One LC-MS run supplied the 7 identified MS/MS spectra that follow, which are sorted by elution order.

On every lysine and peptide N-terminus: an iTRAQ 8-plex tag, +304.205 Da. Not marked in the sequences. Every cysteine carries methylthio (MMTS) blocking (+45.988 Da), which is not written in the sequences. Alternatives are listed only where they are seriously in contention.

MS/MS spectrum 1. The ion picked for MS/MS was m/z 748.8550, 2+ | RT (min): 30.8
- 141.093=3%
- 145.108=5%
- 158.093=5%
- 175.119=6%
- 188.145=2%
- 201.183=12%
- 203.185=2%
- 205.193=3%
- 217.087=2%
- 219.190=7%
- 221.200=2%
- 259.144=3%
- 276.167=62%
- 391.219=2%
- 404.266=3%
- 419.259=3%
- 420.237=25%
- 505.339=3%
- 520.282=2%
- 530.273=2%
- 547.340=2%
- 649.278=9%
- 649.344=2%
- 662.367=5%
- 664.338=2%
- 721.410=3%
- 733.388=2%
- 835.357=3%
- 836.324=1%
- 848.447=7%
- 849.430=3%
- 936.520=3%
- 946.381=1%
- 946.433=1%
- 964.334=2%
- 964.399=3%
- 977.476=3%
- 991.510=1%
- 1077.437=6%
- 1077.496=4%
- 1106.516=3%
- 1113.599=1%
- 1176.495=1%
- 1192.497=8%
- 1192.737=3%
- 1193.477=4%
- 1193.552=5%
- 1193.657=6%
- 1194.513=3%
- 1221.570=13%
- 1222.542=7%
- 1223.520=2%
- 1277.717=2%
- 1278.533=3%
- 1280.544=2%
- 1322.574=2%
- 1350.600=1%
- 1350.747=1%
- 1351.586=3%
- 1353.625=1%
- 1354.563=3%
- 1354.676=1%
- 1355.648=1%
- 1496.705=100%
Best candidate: DLEADEEDTR - 99%
Elemental formula: C53[13C]7H97N16[15N]O27
Order not shown by the fragments: A4-D5
Peak assignments: y1 at 175.119, y2 at 276.167, y5 at 649.278, y7 at 835.357, y8 at 964.399, b1 at 420.237, b3 at 662.367, b5 at 848.447, b6 at 977.476, b7 at 1106.516, b9 at 1322.574, y1-NH3 at 158.093, y2-NH3 at 259.144, y8-H2O at 946.381, p at 1496.705

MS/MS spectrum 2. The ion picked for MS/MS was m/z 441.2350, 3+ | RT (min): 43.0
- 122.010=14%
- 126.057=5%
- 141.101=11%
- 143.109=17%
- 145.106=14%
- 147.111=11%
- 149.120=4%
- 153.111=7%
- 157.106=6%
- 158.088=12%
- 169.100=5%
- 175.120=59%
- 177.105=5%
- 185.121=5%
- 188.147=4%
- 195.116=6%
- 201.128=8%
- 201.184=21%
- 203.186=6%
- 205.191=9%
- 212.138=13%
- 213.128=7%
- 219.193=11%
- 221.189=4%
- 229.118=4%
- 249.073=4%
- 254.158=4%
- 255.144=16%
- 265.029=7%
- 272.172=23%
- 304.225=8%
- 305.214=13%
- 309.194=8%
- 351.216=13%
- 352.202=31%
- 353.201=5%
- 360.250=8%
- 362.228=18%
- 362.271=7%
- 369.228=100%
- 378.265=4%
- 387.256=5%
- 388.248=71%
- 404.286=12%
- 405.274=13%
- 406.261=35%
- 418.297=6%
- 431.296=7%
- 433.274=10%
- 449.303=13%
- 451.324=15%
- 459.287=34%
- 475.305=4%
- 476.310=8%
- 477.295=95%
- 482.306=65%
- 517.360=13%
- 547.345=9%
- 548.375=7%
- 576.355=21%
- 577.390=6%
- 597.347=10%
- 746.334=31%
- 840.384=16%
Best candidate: TAVCDIPPR - 99%
Elemental formula: C49[13C]7H96N15[15N]O16S2
Order not shown by the fragments: none
Peak assignments: y1 at 175.120, y2 at 272.172, y3 at 369.228, y4 at 482.306, y5 at 597.347, y6 at 746.334, b1 at 406.261, b2 at 477.295, b3 at 576.355, b5 at 840.384, y2-NH3 at 255.144, y3-H2O at 351.216, y3-NH3 at 352.202, b2-H2O at 459.287, a1 at 378.265, a2 at 449.303, a3 at 548.375, internal-DI at 229.118, internal-VC at 249.073, cleaved tag at 305.214

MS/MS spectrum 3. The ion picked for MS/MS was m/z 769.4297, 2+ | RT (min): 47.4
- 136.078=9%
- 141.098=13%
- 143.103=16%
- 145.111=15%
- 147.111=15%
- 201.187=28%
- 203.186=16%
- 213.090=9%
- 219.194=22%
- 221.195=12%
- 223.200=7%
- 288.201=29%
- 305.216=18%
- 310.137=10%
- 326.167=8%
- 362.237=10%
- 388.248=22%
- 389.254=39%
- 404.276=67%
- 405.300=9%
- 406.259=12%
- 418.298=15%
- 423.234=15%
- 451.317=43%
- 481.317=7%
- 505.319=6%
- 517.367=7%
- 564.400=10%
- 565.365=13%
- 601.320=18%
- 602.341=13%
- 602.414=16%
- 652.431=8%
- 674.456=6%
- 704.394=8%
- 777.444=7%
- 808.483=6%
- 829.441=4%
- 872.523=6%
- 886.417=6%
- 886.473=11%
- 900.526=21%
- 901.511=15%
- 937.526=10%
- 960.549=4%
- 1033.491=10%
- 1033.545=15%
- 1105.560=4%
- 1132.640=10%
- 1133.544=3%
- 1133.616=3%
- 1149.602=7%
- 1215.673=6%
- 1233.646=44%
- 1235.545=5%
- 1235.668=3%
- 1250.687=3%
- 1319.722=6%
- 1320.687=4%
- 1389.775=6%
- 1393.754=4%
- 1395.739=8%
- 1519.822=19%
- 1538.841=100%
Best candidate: TVFGVEPDLTR - 90%
Elemental formula: C62[13C]7H112N17[15N]O21
Order not shown by the fragments: P7-D8, L9-R11
Peak assignments: y3 at 389.254, y5 at 601.320, y7 at 829.441, y8 at 886.473, y9 at 1033.545, b1 at 406.259, b5 at 808.483, b6 at 937.526, b8 at 1149.602

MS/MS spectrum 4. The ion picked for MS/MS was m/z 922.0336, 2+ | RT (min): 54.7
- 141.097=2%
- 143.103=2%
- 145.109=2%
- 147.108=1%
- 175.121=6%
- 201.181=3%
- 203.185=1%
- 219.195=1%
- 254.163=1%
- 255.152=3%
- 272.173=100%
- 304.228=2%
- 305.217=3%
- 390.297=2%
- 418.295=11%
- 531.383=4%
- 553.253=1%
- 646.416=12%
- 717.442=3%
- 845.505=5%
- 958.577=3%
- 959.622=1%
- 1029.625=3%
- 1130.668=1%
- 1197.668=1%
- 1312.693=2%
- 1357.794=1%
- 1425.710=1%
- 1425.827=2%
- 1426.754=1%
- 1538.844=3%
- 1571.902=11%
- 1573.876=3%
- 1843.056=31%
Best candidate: LLDAQLATGGIVDPR - 99%
Elemental formula: C74[13C]7H139N22[15N]O25
Order not shown by the fragments: G9-I11, V12-D13
Peak assignments: y1 at 175.121, y2 at 272.173, y12 at 1197.668, y13 at 1312.693, b1 at 418.295, b2 at 531.383, b3 at 646.416, b4 at 717.442, b5 at 845.505, b6 at 958.577, b7 at 1029.625, b8 at 1130.668, b11 at 1357.794, b13 at 1571.902, y2-H2O at 254.163, a1 at 390.297, p at 1843.056

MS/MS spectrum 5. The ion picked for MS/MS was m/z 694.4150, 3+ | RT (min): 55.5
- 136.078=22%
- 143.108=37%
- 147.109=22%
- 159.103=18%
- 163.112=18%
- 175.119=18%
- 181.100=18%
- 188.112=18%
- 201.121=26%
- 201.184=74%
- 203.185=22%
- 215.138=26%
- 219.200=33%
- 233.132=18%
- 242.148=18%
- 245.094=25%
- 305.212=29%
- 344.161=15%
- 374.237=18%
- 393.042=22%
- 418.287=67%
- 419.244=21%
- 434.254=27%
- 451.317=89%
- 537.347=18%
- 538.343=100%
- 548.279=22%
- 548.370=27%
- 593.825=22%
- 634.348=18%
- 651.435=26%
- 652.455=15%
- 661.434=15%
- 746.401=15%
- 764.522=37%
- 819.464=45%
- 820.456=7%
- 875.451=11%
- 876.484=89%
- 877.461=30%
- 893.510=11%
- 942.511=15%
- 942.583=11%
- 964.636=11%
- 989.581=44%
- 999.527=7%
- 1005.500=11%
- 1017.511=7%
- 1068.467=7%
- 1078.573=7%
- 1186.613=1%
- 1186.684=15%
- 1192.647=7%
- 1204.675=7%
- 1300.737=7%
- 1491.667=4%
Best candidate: LSENAGIQSLLLSK - 99%
Elemental formula: C78[13C]14H161N23[15N]2O28
Order not shown by the fragments: L1-A5, I7-Q8, S9-L10
Peak assignments: y1 at 451.317, y2 at 538.343, y3 at 651.435, y4 at 764.522, y6 at 964.636, b5 at 819.464, b6 at 876.484, internal-AGI at 242.148, cleaved tag at 305.212

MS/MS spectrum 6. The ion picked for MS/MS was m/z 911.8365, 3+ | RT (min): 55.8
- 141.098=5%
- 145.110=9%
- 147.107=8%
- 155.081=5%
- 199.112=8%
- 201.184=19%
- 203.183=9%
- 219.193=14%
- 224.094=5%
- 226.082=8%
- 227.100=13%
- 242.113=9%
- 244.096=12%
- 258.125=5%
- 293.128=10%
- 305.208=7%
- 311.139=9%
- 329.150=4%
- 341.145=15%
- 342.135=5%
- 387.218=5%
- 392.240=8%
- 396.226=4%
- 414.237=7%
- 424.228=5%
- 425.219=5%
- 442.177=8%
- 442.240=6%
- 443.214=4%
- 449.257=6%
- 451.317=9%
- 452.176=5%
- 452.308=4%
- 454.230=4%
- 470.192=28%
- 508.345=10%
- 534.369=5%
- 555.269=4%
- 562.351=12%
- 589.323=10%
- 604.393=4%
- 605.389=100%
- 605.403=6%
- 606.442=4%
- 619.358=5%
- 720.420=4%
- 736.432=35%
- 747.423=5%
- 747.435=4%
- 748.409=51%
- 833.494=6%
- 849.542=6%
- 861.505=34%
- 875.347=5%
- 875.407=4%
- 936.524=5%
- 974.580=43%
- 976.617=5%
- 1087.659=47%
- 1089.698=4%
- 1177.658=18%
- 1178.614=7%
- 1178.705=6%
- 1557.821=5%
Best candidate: SGLGELILPENEPGSSIMPGK - 99%
Elemental formula: C106[13C]14H201N29[15N]2O38S
Order not shown by the fragments: G4-E5, P9-E12, P13-I17
Peak assignments: y1 at 451.317, y2 at 508.345, y3 at 605.389, y4 at 736.432, y9 at 1177.658, y9++ at 589.323, b1 at 392.240, b2 at 449.257, b3 at 562.351, b5 at 748.409, b6 at 861.505, b7 at 974.580, b8 at 1087.659, a5 at 720.420, internal-PG at 155.081, internal-PGS at 242.113, internal-PEN at 341.145, internal-LPEN at 454.230

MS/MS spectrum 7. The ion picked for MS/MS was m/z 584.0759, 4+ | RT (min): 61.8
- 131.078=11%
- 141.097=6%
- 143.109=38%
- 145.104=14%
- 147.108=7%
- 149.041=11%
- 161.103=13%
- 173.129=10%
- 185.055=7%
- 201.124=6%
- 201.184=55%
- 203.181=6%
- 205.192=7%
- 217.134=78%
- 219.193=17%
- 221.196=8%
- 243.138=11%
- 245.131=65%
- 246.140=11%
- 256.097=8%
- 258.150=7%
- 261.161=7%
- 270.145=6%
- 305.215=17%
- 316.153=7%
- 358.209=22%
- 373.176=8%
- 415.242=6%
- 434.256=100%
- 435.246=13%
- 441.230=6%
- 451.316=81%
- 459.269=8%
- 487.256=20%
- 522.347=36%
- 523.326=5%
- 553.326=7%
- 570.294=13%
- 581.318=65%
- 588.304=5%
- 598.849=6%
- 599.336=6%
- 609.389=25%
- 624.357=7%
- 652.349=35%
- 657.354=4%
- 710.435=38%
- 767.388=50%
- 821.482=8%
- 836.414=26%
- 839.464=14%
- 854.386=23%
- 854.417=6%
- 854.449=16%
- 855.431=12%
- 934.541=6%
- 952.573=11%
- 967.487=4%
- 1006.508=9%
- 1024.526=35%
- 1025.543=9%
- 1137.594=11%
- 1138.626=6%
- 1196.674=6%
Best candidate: EFADSLGIPFLETSAK - 99%
Elemental formula: C93[13C]14H169N23[15N]2O32
Order not shown by the fragments: P9-F10
Peak assignments: y1 at 451.316, y2 at 522.347, y3 at 609.389, y4 at 710.435, y5 at 839.464, y6 at 952.573, y8 at 1196.674, y8++ at 598.849, b1 at 434.256, b2 at 581.318, b3 at 652.349, b4 at 767.388, b5 at 854.417, b6 at 967.487, b7 at 1024.526, b8 at 1137.594, y5-H2O at 821.482, y6-H2O at 934.541, b5-H2O at 836.414, b7-H2O at 1006.508, a2 at 553.326, a3 at 624.357, internal-SL-CO at 173.129, internal-SL at 201.124, internal-IPF at 358.209, internal-PFLE at 487.256, internal-PFLET at 588.304

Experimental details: Taxonomy: Homo sapiens. The sample: strain: Calu-3; material: cells. Proteins were proteolysed with trypsin. Mass spectrometer: TripleTOF 5600.